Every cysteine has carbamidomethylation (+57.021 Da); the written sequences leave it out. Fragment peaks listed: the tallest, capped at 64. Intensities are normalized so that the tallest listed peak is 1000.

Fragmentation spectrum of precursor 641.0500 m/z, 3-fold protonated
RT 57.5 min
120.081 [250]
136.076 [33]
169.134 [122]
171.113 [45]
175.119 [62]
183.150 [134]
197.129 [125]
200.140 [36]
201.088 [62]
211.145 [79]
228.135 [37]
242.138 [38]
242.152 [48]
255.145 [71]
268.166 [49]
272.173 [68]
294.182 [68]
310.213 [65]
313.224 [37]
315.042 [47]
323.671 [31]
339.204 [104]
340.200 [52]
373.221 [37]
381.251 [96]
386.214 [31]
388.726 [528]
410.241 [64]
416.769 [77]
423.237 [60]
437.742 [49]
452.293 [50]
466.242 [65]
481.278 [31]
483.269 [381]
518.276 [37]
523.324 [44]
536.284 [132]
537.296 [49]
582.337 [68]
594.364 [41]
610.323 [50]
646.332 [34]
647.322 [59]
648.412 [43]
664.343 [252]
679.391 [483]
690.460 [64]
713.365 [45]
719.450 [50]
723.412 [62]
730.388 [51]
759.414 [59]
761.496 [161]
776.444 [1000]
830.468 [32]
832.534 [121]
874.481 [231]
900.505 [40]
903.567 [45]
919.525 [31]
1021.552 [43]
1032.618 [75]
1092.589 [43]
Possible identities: {"LPVLPVAAAAELPPVPGGPR": "confident"}
Modified residues: none; Mass error: +4.4 ppm; Matched intensity: 68%; Backbone bonds with an ion: 14 of 19; Taxon: Homo sapiens; Observed mass: 1920.128 Da
Marked peaks:
120.081 [250] none
136.076 [33] none
169.134 [122] internal PV-CO
171.113 [45] internal VA
175.119 [62] y1
183.150 [134] a2
197.129 [125] internal PV
200.140 [36] none
201.088 [62] internal AE
211.145 [79] b2
228.135 [37] none
242.138 [38] y5^2
242.152 [48] internal VAA
255.145 [71] y2-NH3
268.166 [49] internal PVA
272.173 [68] y2
294.182 [68] internal PPV
310.213 [65] b3
313.224 [37] none
315.042 [47] none
323.671 [31] none
339.204 [104] internal PVAA
340.200 [52] y7^2
373.221 [37] none
381.251 [96] internal LPVA
386.214 [31] y4
388.726 [528] y8^2
410.241 [64] internal PVAAA
416.769 [77] none
423.237 [60] none
437.742 [49] none
452.293 [50] none
466.242 [65] y5-NH3
481.278 [31] internal PVAAAA
483.269 [381] y5
518.276 [37] none
523.324 [44] none
536.284 [132] none
537.296 [49] none
582.337 [68] y6
594.364 [41] none
610.323 [50] none
646.332 [34] none
647.322 [59] none
648.412 [43] none
664.343 [252] none
679.391 [483] y7
690.460 [64] b7
713.365 [45] none
719.450 [50] none
723.412 [62] none
730.388 [51] none
759.414 [59] y8-NH3
761.496 [161] b8
776.444 [1000] y8
830.468 [32] none
832.534 [121] b9
874.481 [231] none
900.505 [40] none
903.567 [45] b10
919.525 [31] none
1021.552 [43] none
1032.618 [75] b11
1092.589 [43] none

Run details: The sample derives from Homo sapiens. The protease used was trypsin. These are HCD spectra.